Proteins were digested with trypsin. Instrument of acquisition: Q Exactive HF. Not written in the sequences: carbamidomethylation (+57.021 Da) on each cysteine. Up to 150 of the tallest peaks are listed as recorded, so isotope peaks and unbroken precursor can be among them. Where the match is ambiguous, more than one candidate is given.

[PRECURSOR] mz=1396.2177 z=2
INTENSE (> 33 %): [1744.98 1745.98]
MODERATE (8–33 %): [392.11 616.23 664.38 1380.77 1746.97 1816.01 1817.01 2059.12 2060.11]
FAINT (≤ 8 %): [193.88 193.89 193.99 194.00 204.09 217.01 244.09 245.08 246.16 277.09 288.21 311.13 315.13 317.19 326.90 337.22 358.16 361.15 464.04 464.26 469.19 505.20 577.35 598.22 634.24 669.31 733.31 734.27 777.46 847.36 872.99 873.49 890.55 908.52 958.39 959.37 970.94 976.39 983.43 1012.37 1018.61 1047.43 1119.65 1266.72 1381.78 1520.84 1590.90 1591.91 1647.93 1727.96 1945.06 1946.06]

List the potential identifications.
ELDEM[Oxidation]VNEAPGPINFTQLLSLFAAR
Est. probability: 99%

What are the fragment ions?
1744.98,y16
1745.98,y16 iso1
1817.01,y17 iso1
1816.01,y17
1746.97,y16 iso2
2059.12,y19
616.23,b5-H2O
392.11,internal DEM[Oxidation]
1380.77,y12
664.38,y6
464.26,y4
1945.06,y18
872.99,y16 2+
1946.06,y18 iso1
1590.90,y14
873.49,y16 2+ iso1
634.24,b5
1119.65,y10
277.09,internal EM[Oxidation]
958.39,b8-H2O
777.46,y7
317.19,y3
1727.96,y16-NH3
976.39,b8
1647.93,y15
577.35,y5
1591.91,y14 iso1
890.55,y8
1018.61,y9
246.16,y2
1266.72,y11
1047.43,b9
358.16,b3
469.19,b4-H2O
733.31,b6
908.52,y17 2+
983.43,b9-CH4SO
847.36,b7
245.08,internal DE
959.37,b8-NH3
505.20,internal LDEM[Oxidation]
315.13,internal NEA
244.09,internal NE

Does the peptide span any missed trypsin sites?
Zero missed sites.

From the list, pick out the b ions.
b3, b5, b6, b7, b8 and b9.